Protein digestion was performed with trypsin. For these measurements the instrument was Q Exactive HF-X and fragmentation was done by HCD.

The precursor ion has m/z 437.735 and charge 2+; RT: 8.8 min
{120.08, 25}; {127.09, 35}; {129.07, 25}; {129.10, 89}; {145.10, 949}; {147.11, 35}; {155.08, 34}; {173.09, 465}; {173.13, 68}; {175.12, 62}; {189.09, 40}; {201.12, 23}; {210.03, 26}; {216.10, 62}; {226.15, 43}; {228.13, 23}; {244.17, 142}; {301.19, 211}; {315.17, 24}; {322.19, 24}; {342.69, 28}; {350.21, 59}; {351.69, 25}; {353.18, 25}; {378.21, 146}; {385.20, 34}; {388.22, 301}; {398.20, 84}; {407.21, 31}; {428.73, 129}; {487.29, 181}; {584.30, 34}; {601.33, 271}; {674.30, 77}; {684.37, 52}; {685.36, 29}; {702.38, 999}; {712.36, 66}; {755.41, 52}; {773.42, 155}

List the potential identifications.
TATNVSGPK
How sure: 99%

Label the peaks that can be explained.
y7 = 702.38, a2 = 145.10, b2 = 173.09, y4 = 388.22, y6 = 601.33, y3 = 301.19, y5 = 487.29, y8 = 773.42, y8-H2O++ = 378.21, y2 = 244.17, precursor-H2O++ = 428.73, y1-H2O = 129.10, internal TN = 216.10, y7-H2O = 684.37, y8-H2O = 755.41, y2-H2O = 226.15, y1 = 147.11, y6-NH3 = 584.30, b2-H2O = 155.08, y7-NH3 = 685.36, y7-H2O++ = 342.69, y7++ = 351.69, internal TNV = 315.17